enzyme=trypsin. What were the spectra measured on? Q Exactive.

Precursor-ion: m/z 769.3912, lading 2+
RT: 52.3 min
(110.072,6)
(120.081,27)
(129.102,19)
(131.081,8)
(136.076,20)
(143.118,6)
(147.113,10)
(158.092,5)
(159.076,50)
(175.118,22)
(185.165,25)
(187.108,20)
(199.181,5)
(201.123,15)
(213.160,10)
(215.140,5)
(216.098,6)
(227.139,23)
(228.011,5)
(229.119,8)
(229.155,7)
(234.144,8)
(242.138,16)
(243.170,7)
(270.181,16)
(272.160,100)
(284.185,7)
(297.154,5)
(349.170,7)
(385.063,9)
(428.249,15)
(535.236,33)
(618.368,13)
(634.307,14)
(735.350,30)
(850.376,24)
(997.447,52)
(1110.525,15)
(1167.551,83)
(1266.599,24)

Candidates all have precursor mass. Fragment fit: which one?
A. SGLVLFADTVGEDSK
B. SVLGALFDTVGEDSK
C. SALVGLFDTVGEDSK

SALVGLFDTVGEDSK, candidate C. In terms of matched b and y ions, the counts are 7 for A, 11 for B and 13 for C.

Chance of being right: 0.99
Identified fragments:
147.113 → y1
234.144 → y2
349.170 → y3
535.236 → y5
634.307 → y6
735.350 → y7
850.376 → y8
997.447 → y9
1110.525 → y10
1167.551 → y11
159.076 → b2
272.160 → b3
428.249 → b5
129.102 → y1-H2O
131.081 → a2
185.165 → int. LV-CO
201.123 → int. TV
213.160 → int. LV
270.181 → int. LVG
120.081 → immonium F